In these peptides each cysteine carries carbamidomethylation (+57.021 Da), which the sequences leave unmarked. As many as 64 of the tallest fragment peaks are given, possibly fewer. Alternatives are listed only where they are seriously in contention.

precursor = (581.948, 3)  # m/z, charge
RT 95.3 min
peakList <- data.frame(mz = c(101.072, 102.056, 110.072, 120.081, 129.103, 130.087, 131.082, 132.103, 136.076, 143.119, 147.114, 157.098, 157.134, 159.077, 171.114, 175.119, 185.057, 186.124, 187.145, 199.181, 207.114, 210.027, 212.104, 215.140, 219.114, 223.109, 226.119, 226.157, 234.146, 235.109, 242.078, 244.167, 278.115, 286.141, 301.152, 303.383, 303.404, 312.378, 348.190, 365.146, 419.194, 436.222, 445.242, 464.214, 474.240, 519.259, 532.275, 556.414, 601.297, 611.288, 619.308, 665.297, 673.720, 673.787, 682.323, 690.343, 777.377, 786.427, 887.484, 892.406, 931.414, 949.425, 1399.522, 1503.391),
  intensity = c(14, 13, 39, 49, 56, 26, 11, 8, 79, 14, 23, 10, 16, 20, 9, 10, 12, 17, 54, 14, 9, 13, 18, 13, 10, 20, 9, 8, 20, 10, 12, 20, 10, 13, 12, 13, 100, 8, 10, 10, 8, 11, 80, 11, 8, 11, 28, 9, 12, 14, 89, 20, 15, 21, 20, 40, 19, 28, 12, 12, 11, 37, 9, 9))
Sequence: YSNVFAIGDSASSPNSK (high, 99%)
Mods: none
Formula: C75H114N20O28
Share of listed intensity explained: 59%
Cleavages seen: 14 of 16
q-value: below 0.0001
Organism: Drosophila melanogaster
Residues whose order the peaks leave open: Y1-N3
Peaks accounted for:
  147.114 y1
  234.146 y2
  348.190 y3
  445.242 y4
  532.275 y5
  619.308 y6
  690.343 y7
  777.377 y8
  892.406 y9
  949.425 y10
  365.146 b3
  464.214 b4
  611.288 b5
  682.323 b6
  129.103 y1-H2O
  130.087 y1-NH3
  601.297 y6-H2O
  301.152 y6-H2O^2
  931.414 y10-H2O
  665.297 b6-NH3
  223.109 a2
  436.222 a4
  131.082 int(SA-CO)
  143.119 int(IG-CO)
  159.077 int(SA)
  171.114 int(IG)
  212.104 int(PN)
  219.114 int(FA)
  286.141 int(IGD)
  120.081 imm. F
  136.076 imm. Y

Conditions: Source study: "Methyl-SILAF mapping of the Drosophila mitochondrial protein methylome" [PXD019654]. The sample material stems from Drosophila melanogaster. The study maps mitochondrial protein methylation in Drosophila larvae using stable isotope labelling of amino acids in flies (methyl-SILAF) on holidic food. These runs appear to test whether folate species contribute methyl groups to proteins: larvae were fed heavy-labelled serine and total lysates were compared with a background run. Enzyme used for proteolysis: trypsin. The experiment used HCD for fragmentation.